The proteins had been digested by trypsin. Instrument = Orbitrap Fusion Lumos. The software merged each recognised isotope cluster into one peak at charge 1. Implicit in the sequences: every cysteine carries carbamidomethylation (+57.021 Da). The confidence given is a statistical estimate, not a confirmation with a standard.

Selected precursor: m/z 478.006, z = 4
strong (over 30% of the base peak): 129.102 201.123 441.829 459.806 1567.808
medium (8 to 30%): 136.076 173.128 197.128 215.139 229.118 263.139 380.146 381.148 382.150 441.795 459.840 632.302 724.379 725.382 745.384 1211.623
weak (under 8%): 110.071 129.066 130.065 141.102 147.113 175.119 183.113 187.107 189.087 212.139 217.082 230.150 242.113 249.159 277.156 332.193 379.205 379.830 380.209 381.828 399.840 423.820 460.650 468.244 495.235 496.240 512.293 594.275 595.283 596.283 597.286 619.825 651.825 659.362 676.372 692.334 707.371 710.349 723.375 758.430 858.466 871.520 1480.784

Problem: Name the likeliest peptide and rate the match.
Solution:
1. EIVSELN(+0.98)KHIIGQDNAK: high, 95%

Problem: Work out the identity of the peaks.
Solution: 147.11 (y1), 332.19 (y3), 632.30 (y6), 745.38 (y7), 858.47 (y8), 619.83 (y11^2), 676.37 (y12^2), 1480.78 (y13), 1567.81 (y14), 129.10 (y1-H2O), 201.12 (y2-NH3), 659.36 (b12-NH3^2), 723.38 (b13-NH3^2), 215.14 (a2), 110.07 (imm H)

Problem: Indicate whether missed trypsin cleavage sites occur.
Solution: Yes, 1; the enzyme did not cut after K8.

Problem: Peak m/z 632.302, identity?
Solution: m/z: 632.302 | Ion: y6 | Description: the last 6 residues (GQDNAK), charge 1+

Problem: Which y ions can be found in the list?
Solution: y1, y3, y6, y7, y8, y11, y12, y13 and y14.